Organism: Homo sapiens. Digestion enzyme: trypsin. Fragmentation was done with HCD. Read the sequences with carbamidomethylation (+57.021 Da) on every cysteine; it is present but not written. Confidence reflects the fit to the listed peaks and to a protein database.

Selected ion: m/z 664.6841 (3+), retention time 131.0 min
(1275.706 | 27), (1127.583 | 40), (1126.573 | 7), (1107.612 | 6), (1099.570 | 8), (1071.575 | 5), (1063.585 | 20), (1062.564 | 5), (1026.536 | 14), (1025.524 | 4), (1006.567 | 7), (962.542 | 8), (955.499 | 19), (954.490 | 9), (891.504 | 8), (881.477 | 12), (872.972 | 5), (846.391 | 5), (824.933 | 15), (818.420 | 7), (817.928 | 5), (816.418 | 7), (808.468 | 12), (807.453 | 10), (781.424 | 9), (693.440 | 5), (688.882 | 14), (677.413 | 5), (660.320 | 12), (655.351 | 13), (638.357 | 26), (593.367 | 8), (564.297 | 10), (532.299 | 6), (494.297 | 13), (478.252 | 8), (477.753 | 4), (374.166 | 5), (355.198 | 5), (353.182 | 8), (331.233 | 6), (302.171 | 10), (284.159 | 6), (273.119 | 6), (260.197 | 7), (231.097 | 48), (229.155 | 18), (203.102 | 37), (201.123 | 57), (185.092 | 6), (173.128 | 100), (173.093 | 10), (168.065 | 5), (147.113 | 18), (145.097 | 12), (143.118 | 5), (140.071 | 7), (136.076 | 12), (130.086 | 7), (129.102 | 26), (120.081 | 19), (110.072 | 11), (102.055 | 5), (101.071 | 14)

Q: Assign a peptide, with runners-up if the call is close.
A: {"TELSGQTPATSELNFLRK": "very high"}

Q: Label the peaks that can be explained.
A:
101.07	imm Q
102.06	imm E
120.08	imm F
129.10	y(1)-H2O
130.09	y(1)-NH3
147.11	y(1)
203.10	a(2)
231.10	b(2)
273.12	SGQ internal
374.17	SGQT internal
638.36	y(11)++
677.41	y(5)
688.88	y(12)++
781.42	y(14)++
816.42	y(15)-NH3++
824.93	y(15)++
872.97	y(16)-NH3++
881.48	y(16)++
1006.57	y(8)
1107.61	y(9)
1275.71	y(11)
Probable second peptide in the scan: TVTAM[Oxidation]DVVYALK (2+), giving b(2) 201.12, y(2) 260.20, b(3) 302.17, y(3) 331.23, y(4) 494.30, y(5) 593.37, y(8) 954.49, y(10) 1126.57